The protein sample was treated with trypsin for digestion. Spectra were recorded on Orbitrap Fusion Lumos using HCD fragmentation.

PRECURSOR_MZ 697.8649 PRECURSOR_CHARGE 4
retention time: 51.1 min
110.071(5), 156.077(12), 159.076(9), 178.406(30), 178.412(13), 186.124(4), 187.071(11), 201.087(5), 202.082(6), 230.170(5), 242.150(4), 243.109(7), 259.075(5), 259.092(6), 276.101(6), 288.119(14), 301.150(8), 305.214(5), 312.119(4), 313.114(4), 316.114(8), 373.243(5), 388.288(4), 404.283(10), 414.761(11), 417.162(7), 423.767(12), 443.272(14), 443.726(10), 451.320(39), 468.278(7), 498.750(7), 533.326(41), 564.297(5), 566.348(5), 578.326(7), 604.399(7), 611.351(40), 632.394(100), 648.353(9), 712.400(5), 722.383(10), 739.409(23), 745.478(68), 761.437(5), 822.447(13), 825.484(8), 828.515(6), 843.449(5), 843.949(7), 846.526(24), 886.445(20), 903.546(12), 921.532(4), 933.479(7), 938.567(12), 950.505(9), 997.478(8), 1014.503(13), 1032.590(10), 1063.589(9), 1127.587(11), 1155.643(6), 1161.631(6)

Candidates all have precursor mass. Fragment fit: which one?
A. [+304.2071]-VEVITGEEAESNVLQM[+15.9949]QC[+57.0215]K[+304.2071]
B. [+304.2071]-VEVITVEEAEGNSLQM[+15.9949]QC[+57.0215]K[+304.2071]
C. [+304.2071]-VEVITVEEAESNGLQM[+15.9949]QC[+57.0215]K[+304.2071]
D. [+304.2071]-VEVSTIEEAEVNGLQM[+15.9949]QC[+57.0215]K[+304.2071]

Answer: A
Matched b and y ions per candidate: 16 for A, 13 for B, 13 for C and 11 for D.

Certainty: confident
Annotation: int(TG) 159.076 | int(GE) 187.071 | int(EA) 201.087 | int(SN) 202.082 | int(LQ) 242.150 | int(EE) 259.092 | int(QM[+15.9949]) 276.101 | int(TGE) 288.119 | int(SNV) 301.150 | intact tag 305.214 | int(GEE) 316.114 | b1 404.283 | int(TGEE) 417.162 | y4 2+ 443.726 | y1 451.320 | b2 533.326 | y6 2+ 564.297 | a3 604.399 | y2 611.351 | b3 632.394 | y3-NH3 722.383 | y3 739.409 | b4 745.478 | y4-CH4SO 822.447 | b5-H2O 828.515 | b5 846.526 | y4 886.445 | b6 903.546 | y5-CH4SO 950.505 | y5-NH3 997.478 | y5 1014.503 | b7 1032.590 | y6-CH4SO 1063.589 | y6 1127.587 | b8 1161.631